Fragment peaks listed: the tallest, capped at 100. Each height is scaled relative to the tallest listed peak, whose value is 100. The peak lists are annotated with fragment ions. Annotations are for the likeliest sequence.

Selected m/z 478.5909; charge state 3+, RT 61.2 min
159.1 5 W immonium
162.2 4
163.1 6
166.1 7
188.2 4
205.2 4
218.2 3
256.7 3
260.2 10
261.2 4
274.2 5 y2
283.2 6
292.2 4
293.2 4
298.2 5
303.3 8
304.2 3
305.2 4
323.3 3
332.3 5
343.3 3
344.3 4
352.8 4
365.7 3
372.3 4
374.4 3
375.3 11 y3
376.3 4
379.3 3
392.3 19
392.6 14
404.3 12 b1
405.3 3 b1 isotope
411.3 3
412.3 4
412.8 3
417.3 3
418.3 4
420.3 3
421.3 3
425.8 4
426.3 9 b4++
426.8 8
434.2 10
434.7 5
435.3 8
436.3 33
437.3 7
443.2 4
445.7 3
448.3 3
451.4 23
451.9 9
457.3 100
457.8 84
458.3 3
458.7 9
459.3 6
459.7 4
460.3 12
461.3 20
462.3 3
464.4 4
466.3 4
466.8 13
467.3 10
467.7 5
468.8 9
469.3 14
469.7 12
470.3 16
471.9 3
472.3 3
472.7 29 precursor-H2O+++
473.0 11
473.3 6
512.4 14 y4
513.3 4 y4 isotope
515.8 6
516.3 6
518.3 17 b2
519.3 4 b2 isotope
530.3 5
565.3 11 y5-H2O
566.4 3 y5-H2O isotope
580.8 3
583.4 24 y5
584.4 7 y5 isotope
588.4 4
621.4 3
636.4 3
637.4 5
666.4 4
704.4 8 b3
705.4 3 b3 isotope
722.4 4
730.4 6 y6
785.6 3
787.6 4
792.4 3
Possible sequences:
1) (+304.21)-VNWM(+15.99)AHTVR	99%
Molecular formula: C56[13C]7H100N19[15N]O16S | Calculated mass: 1432.7552 Da | Error: -3.0 ppm | Protein: Phosphatidylinositol 4,5-bisphosphate 3-kinase catalytic subunit beta isoform (Pik3cb, Q8BTI9) | Residues: 1051-1059 | Observed mass: 1432.751 Da | Order not shown by the fragments: V8-R9

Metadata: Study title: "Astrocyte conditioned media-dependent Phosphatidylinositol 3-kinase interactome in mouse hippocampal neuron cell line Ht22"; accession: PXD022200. Taxonomy: Mus musculus. Conditions of this sample: strain: Ht22; material: cells; extract: PI3K p85 immunoprecipitate; mixed channels: astrocyte conditioned media x3, cell-free media x3, blocking-peptide negative control. Digestion protease: trypsin. For these measurements the instrument was Orbitrap Fusion and fragmentation was done by CID. MS2 resolution: low (0.5 m/z tolerance).